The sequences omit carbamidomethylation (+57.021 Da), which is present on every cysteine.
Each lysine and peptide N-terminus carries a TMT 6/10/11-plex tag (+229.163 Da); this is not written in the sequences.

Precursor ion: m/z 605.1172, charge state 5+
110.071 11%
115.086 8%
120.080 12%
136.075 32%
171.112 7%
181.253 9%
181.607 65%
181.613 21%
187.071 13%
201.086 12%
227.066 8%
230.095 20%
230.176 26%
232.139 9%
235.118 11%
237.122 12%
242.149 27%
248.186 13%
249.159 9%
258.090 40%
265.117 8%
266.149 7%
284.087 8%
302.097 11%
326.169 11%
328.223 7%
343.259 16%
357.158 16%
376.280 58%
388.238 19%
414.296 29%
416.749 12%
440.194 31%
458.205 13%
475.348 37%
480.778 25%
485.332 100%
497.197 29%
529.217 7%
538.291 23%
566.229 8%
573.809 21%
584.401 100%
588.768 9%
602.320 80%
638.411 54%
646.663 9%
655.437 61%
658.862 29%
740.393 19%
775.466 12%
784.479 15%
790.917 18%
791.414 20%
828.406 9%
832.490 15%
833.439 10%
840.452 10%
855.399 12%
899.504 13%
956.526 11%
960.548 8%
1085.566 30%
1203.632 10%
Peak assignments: {"y1": 376.280, "y2": 475.348, "y3": 638.411, "y4": 775.466, "y4++": 388.238, "y5": 832.490, "y5++": 416.749, "y7": 960.548, "y7++": 480.778, "y8++": 538.291, "y9++": 573.809, "y10": 1203.632, "y10++": 602.320, "y11++": 658.862, "y12++": 740.393, "y13++": 790.917, "y14++": 840.452, "b1": 343.259, "b2": 414.296, "b3": 485.332, "b4": 584.401, "b5": 655.437, "b6": 784.479, "b7": 899.504, "b8": 956.526, "b9": 1085.566, "internal-AV": 171.112, "internal-GE": 187.071, "internal-AE": 201.086, "internal-PC-CO": 230.095, "internal-TY-CO": 237.122, "internal-AAV": 242.149, "internal-PC": 258.090, "internal-TY": 265.117, "internal-EDG-H2O": 284.087, "internal-EDG": 302.097, "internal-PCV": 357.158, "internal-PCVT": 458.205, "immonium H": 110.071, "immonium Y": 136.075, "y13++ iso1": 791.414}
Peptide candidates:
* IAAVAEDGEPCVTYIGADGAGHYVK | high
Modified residues: only the fixed ones
Chemical formula: C128[13C]8H211N31[15N]2O42S
Mass error: +5.9 ppm
Share of listed intensity explained: 76%
Backbone bonds with an ion: 22 of 24
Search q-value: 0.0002
Protein match: 6-phosphogluconate dehydrogenase, decarboxylating (gnd, P00350)
Residues: 159-183
Species: Escherichia coli
Order not fixed by the main ion series: P10-C11, G19-A20

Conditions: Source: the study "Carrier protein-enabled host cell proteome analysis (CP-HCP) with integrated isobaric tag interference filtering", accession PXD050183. The origin of the sample is Escherichia coli. The sample: strain: DH5-alpha; material: cell lysate digest; medium: LB broth. The protease here was trypsin. The instrument was Orbitrap Fusion, and the fragmentation method was HCD.